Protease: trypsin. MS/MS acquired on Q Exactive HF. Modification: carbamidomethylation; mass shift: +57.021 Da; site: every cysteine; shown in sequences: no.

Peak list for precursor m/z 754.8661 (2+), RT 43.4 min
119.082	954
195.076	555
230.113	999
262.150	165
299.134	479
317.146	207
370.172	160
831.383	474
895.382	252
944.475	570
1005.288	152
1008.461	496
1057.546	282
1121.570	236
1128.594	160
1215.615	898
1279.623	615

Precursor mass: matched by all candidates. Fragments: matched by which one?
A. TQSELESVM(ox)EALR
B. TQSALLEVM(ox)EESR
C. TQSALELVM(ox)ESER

Answer: B
Tally of matched b and y ions: 3 for A, 7 for B and 5 for C.

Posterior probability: 99%
Peaks accounted for: 230.113 [b2] | 262.150 [y2] | 299.134 [b3-H2O] | 317.146 [b3] | 370.172 [b4-H2O] | 831.383 [y7-CH4SO] | 895.382 [y7] | 944.475 [y8-CH4SO] | 1008.461 [y8] | 1057.546 [y9-CH4SO] | 1121.570 [y9] | 1128.594 [y10-CH4SO] | 1215.615 [y11-CH4SO] | 1279.623 [y11]